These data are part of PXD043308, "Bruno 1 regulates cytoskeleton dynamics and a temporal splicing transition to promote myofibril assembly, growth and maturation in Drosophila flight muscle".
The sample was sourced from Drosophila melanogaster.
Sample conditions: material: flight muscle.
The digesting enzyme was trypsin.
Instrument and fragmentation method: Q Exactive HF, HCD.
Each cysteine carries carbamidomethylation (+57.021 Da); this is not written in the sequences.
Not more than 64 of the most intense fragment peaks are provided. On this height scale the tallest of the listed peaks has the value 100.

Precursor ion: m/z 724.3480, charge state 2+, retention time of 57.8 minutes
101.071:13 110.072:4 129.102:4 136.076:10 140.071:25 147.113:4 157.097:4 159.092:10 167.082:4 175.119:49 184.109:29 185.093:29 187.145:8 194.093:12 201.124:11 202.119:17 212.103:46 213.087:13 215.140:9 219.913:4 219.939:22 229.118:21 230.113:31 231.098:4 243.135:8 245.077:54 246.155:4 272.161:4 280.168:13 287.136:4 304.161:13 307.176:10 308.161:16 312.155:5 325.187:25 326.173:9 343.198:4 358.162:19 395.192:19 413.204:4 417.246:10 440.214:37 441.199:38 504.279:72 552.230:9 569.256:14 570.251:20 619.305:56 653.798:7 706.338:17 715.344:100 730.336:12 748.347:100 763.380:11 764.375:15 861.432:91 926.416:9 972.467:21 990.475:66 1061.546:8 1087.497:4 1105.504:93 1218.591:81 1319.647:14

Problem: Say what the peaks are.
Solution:
101.071 a1
175.119 y1
187.145 int TL-CO
201.124 int SL
202.119 a2
212.103 b2-H2O
213.087 b2-NH3
215.140 int TL
229.118 int LD
230.113 b2
243.135 int EL
245.077 int DE
287.136 y2-NH3
304.161 y2
325.187 b3-H2O
326.173 b3-NH3
343.198 b3
358.162 int LDE
417.246 y3
440.214 b4-H2O
441.199 b4-NH3
504.279 y4
569.256 b5-H2O
619.305 y5
715.344 parent-H2O++
730.336 y6-H2O
748.347 y6
861.432 y7
926.416 b8-H2O
972.467 y8-H2O
990.475 y8
1087.497 y9-H2O
1105.504 y9
1218.591 y10

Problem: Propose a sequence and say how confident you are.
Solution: {"QTLDELEDSLER": "99%"}

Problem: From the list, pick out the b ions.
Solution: b2 and b3.

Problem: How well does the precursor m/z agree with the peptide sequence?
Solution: The error is -1.6 ppm relative to the theoretical m/z of 724.3492.

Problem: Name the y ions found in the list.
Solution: y1, y2, y3, y4, y5, y6, y7, y8, y9 and y10.

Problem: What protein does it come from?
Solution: Myosin heavy chain, muscle (Mhc, P05661), residues 1028 to 1039; it is shared, with other genes numbering 2.